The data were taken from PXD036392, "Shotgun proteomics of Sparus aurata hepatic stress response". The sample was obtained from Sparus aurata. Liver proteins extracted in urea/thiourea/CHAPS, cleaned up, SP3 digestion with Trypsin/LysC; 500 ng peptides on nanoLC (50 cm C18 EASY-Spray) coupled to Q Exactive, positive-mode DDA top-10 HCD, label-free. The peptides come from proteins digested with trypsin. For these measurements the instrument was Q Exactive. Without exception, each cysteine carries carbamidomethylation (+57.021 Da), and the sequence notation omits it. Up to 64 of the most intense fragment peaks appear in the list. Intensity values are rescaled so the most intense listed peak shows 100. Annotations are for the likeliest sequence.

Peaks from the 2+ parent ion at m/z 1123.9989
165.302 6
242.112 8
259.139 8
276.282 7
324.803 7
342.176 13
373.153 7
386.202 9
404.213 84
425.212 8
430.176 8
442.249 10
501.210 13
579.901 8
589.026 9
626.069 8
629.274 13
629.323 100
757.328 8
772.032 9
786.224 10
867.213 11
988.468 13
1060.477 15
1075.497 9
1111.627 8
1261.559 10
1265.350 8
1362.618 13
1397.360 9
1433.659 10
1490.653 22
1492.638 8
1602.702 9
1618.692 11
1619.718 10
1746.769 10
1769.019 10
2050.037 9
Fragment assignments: y7+ (629.323), y4+ (404.213), y18+ (1490.653), b6+ (501.210), y16+ (1362.618), b8+ (629.274), y12+ (988.468), b20+ (1618.692), y15+ (1261.559), y21+ (1746.769), y17+ (1433.659), y13+ (1075.497), y4-H2O+ (386.202), b3+ (242.112), internal P(ox)GAMG (430.176), b9+ (757.328), internal P(ox)GAM (373.153)
ID: GAP(ox)GAMGAQGATGESGSSGAPGAP(ox)GSK - 35%